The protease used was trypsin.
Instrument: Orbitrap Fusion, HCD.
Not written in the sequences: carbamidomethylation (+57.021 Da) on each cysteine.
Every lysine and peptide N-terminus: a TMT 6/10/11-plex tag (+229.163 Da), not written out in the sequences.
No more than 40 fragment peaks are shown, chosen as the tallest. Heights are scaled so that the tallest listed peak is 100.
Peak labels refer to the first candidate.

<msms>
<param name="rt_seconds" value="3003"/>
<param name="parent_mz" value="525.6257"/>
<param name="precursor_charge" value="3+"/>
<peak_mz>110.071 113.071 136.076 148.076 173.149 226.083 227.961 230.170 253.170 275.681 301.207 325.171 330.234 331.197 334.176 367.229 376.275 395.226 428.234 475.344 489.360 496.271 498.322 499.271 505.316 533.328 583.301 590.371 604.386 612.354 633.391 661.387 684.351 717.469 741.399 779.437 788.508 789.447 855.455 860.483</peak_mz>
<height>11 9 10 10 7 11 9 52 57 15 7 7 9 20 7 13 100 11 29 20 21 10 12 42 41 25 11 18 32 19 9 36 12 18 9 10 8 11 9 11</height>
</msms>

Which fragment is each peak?
ion	m/z
y1	376.275
y2	475.344
y3	590.371
b1	367.229
b2	496.271
b3	583.301
b4	684.351
imm H	110.071
tag ion	230.170

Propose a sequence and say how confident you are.
HESTLGMDVK
Estimated confidence: 99%